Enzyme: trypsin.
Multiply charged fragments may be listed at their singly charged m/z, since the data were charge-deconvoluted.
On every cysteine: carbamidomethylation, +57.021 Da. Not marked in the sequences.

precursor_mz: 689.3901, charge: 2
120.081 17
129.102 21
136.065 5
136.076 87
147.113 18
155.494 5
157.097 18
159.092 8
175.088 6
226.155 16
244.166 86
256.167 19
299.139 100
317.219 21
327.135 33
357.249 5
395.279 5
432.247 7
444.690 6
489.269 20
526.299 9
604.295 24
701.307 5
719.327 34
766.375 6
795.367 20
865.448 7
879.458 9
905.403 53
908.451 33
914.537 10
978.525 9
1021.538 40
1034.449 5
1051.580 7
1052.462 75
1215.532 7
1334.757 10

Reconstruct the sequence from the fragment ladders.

The precursor ion at m/z 689.3901 carries charge 2+, so its neutral mass is 1376.766 Da.

For the y series, read from the C-terminus and start from water plus a proton (19.018):
y1 147.113: +128.095 = K
y2 244.166: +97.053 = P
y3 357.249: +113.083 = L/I
y? 914.537: +557.288 = an open gap
y? 1051.580: +137.043 = H
Delta mass, final y ion to intact peptide (MH+): 326.19 = an open gap

b series, read from the N-terminus, beginning at a proton (1.007):
b? 157.097: +156.090 = a gap consistent with R, or G + V
b? 256.167: +99.070 = V
b? 795.367: +539.200 = an open gap
b? 908.451: +113.084 = L/I
b? 1021.538: +113.087 = L/I
Delta mass, final b ion to full peptide (MH+ minus water): 338.22 = an open gap

Joining the ladders at b 256.167 and y 1051.580: 71.03 = A
Joining the ladders at b 795.367 and y 914.537: 331.12 = an open gap

Result: <gap 156.090>VAH<gap 331.12>LLLPK, incomplete where a mass is shown. I and L are not distinguished.

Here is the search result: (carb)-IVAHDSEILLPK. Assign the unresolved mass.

- (carb)-I: calculated 156.090, observed 156.090
- DSE: calculated 331.102, observed 331.12
The peptide's calculated mass is 1376.766 Da.

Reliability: 0.85
Peak annotations: 129.102 a1 | 147.113 y1 | 157.097 b1 | 226.155 y2-H2O | 244.166 y2 | 256.167 b2 | 357.249 y3 | 526.299 y9 2+ | 795.367 b7 | 908.451 b8 | 914.537 y8 | 1021.538 b9 | 1051.580 y9